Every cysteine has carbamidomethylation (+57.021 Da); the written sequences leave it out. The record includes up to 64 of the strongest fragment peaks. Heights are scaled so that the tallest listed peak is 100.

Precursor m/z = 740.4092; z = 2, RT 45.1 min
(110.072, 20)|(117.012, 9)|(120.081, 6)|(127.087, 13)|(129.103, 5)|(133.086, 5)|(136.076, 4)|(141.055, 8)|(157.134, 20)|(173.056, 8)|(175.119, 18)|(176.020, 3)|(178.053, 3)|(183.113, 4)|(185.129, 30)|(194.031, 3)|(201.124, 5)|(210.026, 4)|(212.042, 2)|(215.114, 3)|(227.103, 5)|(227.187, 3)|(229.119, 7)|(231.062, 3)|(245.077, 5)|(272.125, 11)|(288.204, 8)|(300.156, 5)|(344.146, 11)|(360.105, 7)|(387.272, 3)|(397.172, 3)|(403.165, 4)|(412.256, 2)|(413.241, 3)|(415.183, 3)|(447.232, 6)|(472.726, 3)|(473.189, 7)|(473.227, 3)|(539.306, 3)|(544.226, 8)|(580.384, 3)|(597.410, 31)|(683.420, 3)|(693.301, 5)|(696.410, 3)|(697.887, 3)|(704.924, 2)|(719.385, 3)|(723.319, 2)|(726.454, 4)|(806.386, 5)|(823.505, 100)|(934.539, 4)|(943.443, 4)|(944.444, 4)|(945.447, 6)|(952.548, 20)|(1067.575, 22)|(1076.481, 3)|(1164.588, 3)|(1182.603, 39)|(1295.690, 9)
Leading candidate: LAIDDEPEPLVIR 99%
Molecular formula: C66H110N16O22 | Monoisotopic mass: 1478.7981 Da | Precursor error: +3.9 ppm | Explained intensity: 67% | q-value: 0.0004 | Protein match: Putative Multidrug efflux transporter, RND family (NITINOP_2776, A0A0S4KZF7) | Taxon: Candidatus Nitrospira | Order not fixed by the main ion series: L1-A2, P9-L10
Peak identities: 157.134 = a2 | 175.119 = y1 | 185.129 = b2 | 201.124 = ID-CO internal | 227.103 = EP internal | 229.119 = ID internal | 231.062 = DD internal | 245.077 = DE internal | 288.204 = y2 | 300.156 = AID internal | 344.146 = IDD internal | 360.105 = DDE internal | 387.272 = y3 | 412.256 = y7 2+ | 413.241 = b4 | 415.183 = AIDD internal | 473.189 = IDDE internal | 580.384 = y5-NH3 | 597.410 = y5 | 726.454 = y6 | 823.505 = y7 | 934.539 = y8-H2O | 952.548 = y8 | 1067.575 = y9 | 1164.588 = y10-H2O | 1182.603 = y10 | 1295.690 = y11

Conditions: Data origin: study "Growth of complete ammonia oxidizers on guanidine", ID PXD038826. The sample analysed here came from Candidatus Nitrospira inopinata. Protease for the digest: trypsin. Fragmentation was carried out by HCD, with Q Exactive HF as the instrument.